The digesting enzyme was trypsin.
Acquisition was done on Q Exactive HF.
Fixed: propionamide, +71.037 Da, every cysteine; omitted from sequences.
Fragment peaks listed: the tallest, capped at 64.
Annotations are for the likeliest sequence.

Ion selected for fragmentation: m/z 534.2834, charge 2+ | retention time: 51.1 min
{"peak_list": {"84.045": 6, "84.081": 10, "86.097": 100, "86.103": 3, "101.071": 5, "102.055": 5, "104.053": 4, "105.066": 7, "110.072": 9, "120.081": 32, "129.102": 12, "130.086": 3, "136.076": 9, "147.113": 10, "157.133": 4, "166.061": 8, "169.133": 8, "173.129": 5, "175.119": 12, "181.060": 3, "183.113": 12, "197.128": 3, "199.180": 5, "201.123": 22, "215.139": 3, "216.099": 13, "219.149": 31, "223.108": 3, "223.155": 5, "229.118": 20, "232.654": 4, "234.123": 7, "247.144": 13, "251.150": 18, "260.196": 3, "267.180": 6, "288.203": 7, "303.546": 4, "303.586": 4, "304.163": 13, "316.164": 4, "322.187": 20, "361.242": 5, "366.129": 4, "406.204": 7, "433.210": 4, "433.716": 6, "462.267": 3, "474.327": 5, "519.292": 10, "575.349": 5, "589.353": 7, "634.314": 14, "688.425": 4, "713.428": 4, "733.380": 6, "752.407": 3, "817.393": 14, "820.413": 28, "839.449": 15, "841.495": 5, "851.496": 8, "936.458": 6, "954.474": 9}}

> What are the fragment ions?
y1 = 147.113 | y2 = 260.196 | y3 = 361.242 | y4 = 474.327 | y5 = 589.353 | y7 = 839.449 | y8 = 954.474 | b2 = 229.118 | y1-H2O = 129.102 | y1-NH3 = 130.086 | y8-H2O = 936.458 | a2 = 201.123 | DSY internal = 366.129 | immonium K-NH3 = 84.081 | immonium L/I = 86.097 | immonium Y = 136.076

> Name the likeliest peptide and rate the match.
LDSYDLTIK
Match confidence: almost certain
Apparently also in the isolation window: VFSVDISGSR (2+), giving y1 = 175.119 | b2 = 247.144 | y4 = 406.204 | y6 = 634.314 | y7 = 733.380 | y8 = 820.413